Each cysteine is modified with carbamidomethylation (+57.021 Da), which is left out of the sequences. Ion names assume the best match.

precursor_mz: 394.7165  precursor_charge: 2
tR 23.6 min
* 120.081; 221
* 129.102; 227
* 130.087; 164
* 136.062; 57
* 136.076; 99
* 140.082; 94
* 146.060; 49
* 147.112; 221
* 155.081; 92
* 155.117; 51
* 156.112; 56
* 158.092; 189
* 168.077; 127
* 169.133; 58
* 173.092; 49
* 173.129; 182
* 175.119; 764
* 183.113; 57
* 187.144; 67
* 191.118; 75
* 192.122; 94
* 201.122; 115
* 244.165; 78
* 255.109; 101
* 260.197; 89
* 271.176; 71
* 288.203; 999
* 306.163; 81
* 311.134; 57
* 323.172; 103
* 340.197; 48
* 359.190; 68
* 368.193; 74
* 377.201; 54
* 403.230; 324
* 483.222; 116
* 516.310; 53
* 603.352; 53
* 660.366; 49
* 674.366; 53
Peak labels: [(175.119, "y1 +R"), (288.203, "y2 +I"), (403.230, "y3 +D"), (516.310, "y4 +I"), (603.352, "y5 +S"), (660.366, "y6 +G"), (271.176, "y2-NH3"), (168.077, "b2-H2O"), (255.109, "b3-H2O"), (368.193, "b4-H2O"), (483.222, "b5-H2O"), (158.092, "a2"), (173.129, "internal SI-CO"), (183.113, "internal SI-H2O"), (201.122, "internal SI")]
Top hit: QGSIDIR (very high)
Cleavages seen: 6 of 6
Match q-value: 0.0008
Protein's organism: Proteus mirabilis

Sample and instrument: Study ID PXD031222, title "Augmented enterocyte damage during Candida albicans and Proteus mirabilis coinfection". The study covers Candida albicans and Proteus mirabilis HI4320. Protease used: trypsin. These spectra were measured on Q Exactive HF.